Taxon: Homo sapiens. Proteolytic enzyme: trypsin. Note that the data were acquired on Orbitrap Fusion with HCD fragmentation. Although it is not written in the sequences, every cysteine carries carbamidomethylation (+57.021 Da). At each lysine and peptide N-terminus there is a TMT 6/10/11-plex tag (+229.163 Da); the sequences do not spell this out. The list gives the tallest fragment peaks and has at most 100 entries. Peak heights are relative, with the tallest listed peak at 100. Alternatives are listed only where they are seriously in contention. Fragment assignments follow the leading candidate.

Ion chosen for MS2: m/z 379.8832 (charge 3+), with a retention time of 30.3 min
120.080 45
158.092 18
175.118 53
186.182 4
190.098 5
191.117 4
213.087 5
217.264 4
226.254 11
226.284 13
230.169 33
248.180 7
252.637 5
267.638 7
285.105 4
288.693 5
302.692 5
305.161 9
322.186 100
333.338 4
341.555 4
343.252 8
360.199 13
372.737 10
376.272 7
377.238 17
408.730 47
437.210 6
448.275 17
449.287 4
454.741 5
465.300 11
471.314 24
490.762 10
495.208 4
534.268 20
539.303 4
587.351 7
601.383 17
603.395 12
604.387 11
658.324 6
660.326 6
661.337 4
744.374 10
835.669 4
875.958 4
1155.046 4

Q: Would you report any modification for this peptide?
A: Modifications to report: none.

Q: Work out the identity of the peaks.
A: 175.118 (y1) | 322.186 (y2) | 437.210 (y3) | 534.268 (y4) | 267.638 (y4++) | 377.238 (b1) | 448.275 (b2) | 302.692 (b3++) | 408.730 (b5++) | 158.092 (y1-NH3) | 305.161 (y2-NH3) | 744.374 (y6-NH3) | 587.351 (b3-NH3) | 213.087 (int PD) | 120.080 (imm. F) | 230.169 (cleaved tag)

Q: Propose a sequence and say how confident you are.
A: FARPDFR
Certainty: firm, 99%

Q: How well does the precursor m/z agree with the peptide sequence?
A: The calculated value is m/z 379.8837, and the resulting error is -1.4 ppm.

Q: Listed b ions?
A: b1, b2, b3 and b5.

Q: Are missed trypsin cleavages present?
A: The peptide contains none.